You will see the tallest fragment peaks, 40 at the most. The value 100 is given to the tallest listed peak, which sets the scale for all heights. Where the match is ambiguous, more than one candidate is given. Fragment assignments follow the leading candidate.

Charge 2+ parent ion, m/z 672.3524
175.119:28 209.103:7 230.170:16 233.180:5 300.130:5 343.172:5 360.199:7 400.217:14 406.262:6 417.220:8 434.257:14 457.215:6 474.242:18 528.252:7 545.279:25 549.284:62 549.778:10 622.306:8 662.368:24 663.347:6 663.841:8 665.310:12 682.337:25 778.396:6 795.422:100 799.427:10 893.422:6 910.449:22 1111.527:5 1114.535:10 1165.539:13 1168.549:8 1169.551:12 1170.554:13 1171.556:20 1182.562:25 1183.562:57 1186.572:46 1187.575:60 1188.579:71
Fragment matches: y1 at 175.12, y4 at 360.20, y5 at 417.22, y6 at 474.24, y7 at 545.28, y8 at 682.34, y9 at 795.42, y10 at 910.45, b1 at 434.26, b2 at 549.28, b3 at 662.37, b4 at 799.43, b9^2 at 549.78, y4-17 at 343.17, y6-17 at 457.22, y7-17 at 528.25, y8-17 at 665.31, y9-17 at 778.40, y10-17 at 893.42, a1 at 406.26, precursor-18^2 at 663.35, precursor-17^2 at 663.84, internal HA at 209.10
Suggested sequence: [TMTpro]-EDIHAGGGGAR - near certain
Calculated monoisotopic mass: 1342.6914 Da
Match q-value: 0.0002
Source protein: Heterogeneous nuclear ribonucleoprotein A0 (Hnrnpa0, A0ABK0LU98)
Location: 177-187
Organism: Rattus norvegicus
Measured neutral mass: 1342.690 Da
Order not fixed by the main ion series: none

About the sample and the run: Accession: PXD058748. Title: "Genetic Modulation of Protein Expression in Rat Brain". The analysed material came from Rattus norvegicus. Conditions of this sample: material: whole brain. The protease used was trypsin. The instrument in this experiment was Orbitrap Fusion; ions were fragmented by HCD.